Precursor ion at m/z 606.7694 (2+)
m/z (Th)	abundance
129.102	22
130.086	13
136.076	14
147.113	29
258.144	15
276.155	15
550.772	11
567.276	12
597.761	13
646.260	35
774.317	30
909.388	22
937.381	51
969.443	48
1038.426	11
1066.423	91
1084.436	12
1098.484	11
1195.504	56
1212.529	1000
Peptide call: NEMRDQYEK (confidence 0.99)
Modified residues: none
Formula: C49H77N15O19S
Calculated mass: 1211.5241 Da
Explained intensity: 95%
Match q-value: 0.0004
Precursor neutral mass: 1211.524 Da
Specificity: one end was not made by the enzyme
Fragment matches:
129.10: y1-18
130.09: y1-17
136.08: imm Y
147.11: y1
258.14: y2-18
276.16: y2
567.28: y4
597.76: precursor-18^2
646.26: b5
774.32: b6
909.39: a7
937.38: b7
969.44: y7
1038.43: a8
1066.42: b8
1098.48: y8
1212.53: precursor

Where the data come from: Species: Mus musculus. Conditions of this sample: material: CD4+ effector T cells; extract: Strep-Tactin affinity purification of PD-1 complexes. Protease for the digest: trypsin. The experiment used Orbitrap Fusion Lumos as its mass spectrometer. These are deconvoluted peaks, so an ion of higher charge, the precursor included, can appear at its 1+ m/z.